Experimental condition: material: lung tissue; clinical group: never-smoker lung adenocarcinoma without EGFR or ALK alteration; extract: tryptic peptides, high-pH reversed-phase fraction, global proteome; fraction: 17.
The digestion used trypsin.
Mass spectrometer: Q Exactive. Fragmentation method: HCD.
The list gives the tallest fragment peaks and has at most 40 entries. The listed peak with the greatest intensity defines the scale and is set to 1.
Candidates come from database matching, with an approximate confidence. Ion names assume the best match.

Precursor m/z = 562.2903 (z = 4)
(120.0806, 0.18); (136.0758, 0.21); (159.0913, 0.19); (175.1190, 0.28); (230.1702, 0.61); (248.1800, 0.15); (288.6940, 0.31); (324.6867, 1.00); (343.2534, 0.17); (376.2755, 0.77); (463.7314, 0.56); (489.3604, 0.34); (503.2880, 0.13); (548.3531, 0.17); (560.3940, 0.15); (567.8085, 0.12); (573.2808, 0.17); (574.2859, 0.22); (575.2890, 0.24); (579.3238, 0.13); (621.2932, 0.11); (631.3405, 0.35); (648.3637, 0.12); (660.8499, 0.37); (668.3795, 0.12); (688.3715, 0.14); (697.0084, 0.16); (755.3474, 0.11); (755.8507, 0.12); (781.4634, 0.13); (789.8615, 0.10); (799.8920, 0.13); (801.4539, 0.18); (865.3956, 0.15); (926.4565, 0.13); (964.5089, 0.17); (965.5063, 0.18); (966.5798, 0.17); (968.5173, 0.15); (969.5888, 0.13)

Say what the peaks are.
[(376.2755, "y1+ +K[+229.1629]"), (489.3604, "y2+ +I"), (560.3940, "y3+ +A"), (503.2880, "y6++ +REC[+57.0215]"), (567.8085, "y7++ +E"), (660.8499, "y8++ +W"), (799.8920, "y10++ +YD"), (648.3637, "b3+ +[+229.1629]-RFD"), (324.6867, "b3++"), (926.4565, "b5+ +YD"), (463.7314, "b5++"), (621.2932, "b7++ +WE"), (631.3405, "b3-NH3+"), (755.3474, "b9-NH3++"), (120.0806, "immonium F"), (136.0758, "immonium Y"), (159.0913, "immonium W"), (230.1702, "intact tag"), (755.8507, "b9-NH3++ iso1")]

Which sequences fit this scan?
{"[+229.1629]-RFDYDWEREC[+57.0215]AIK[+229.1629]": 0.99}

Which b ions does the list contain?
b3, b5 and b7.

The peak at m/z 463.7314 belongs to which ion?
The peak at m/z 463.7314 belongs to b5++, i.e. the first 5 residues (RFDYD), charge 2+.

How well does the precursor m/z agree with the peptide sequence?
Using the theoretical m/z of 562.2912, one obtains an error of -1.5 ppm.

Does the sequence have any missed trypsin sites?
2 skipped, after R1 and R8.